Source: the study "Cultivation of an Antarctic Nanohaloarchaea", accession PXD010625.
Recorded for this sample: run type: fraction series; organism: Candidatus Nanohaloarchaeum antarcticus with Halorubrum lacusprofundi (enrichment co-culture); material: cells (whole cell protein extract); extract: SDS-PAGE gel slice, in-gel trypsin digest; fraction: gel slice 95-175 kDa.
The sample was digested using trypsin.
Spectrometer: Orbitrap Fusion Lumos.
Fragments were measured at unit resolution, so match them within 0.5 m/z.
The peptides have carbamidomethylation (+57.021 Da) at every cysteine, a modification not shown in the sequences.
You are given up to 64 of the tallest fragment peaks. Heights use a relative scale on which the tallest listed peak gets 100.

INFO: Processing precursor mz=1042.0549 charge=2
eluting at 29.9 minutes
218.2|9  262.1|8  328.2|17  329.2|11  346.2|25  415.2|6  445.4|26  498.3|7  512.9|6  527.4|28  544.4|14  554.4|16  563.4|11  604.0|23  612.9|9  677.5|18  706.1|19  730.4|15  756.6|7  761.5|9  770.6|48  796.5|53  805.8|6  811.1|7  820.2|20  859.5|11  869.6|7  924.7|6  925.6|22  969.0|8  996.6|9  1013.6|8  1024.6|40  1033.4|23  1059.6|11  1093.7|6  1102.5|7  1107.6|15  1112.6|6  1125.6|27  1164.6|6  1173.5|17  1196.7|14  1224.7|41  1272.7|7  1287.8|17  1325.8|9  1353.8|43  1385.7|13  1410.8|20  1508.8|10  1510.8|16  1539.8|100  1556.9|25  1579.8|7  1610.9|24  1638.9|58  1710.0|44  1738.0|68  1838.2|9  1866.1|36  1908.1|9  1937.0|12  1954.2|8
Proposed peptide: VRGLTPGDEVTVEGEVVQAK
Match probability: 99%
Modified residues: none
Calculated monoisotopic mass: 2082.0957 Da
Error: -0.2 ppm
Share of listed intensity explained: 79%
Bond coverage: 13 of 19
Marked peaks: 218.2 is y2 +AK | 346.2 is y3 +Q | 445.4 is y4 +V | 544.4 is y5 +V | 730.4 is y7 +GE | 859.5 is y8 +E | 1059.6 is y10 +TV | 1287.8 is y12 +EV | 1556.9 is y15 +PGD | 527.4 is b5 | 796.5 is b8 +PGD | 925.6 is b9 +E | 1024.6 is b10 +V | 512.9 is b10 2+ | 1125.6 is b11 +T | 563.4 is b11 2+ | 1224.7 is b12 +V | 612.9 is b12 2+ | 1353.8 is b13 +E | 677.5 is b13 2+ | 1410.8 is b14 +G | 706.1 is b14 2+ | 1539.8 is b15 +E | 770.6 is b15 2+ | 1638.9 is b16 +V | 820.2 is b16 2+ | 1738.0 is b17 +V | 869.6 is b17 2+ | 1866.1 is b18 +Q | 1937.0 is b19 +A | 969.0 is b19 2+ | 328.2 is y3-H2O | 1385.7 is y13-NH3 | 1107.6 is b11-H2O | 811.1 is b16-H2O 2+ | 924.7 is b18-H2O 2+ | 996.6 is a10 | 1196.7 is a12 | 1325.8 is a13 | 1610.9 is a16 | 1033.4 is precursor-H2O 2+